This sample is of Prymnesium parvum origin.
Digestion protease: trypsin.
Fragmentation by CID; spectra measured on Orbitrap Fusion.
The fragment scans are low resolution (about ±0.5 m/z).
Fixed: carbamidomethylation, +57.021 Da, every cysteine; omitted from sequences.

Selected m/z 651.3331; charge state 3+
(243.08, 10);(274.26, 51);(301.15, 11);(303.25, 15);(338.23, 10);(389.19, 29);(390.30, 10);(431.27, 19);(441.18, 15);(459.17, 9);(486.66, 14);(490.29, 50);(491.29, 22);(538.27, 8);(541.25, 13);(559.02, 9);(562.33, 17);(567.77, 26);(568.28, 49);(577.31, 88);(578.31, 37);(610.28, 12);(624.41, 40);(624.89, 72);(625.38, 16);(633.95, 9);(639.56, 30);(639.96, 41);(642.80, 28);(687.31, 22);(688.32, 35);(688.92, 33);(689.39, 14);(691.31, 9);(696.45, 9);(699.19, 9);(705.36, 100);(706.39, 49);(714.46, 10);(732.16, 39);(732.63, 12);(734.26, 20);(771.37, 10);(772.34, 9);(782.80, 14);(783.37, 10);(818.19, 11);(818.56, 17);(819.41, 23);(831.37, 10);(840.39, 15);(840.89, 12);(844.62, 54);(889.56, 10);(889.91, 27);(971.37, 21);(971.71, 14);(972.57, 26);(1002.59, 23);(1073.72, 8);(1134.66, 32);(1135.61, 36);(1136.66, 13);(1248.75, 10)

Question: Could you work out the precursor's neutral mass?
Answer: In daltons, 1950.977, from (m/z − 1.00728) × 3.

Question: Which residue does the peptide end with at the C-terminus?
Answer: Arginine (R).

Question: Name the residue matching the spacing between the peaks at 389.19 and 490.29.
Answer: A difference of 101.10 is observed; it matches threonine (T), residue mass 101.05.

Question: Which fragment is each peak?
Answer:
- 705.36: y6
- 577.31: y5
- 274.26: y2
- 490.29: y4
- 568.28: b10++
- 706.39: y6 isotope
- 624.41: b11++
- 732.16: b13++
- 578.31: y5 isotope
- 688.32: b12++ or y6-NH3
- 1134.66: b10
- 389.19: y3
- 818.56: y7
- 840.39: b15++
- 390.30: y3 isotope
- 771.37: b7
- 889.56: b16++
- 559.02: b10-H2O++

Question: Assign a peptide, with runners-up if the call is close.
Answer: AITKEEVEAYLQSTDVR [very strong]

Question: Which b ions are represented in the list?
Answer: b7, b10, b11, b13, b15 and b16.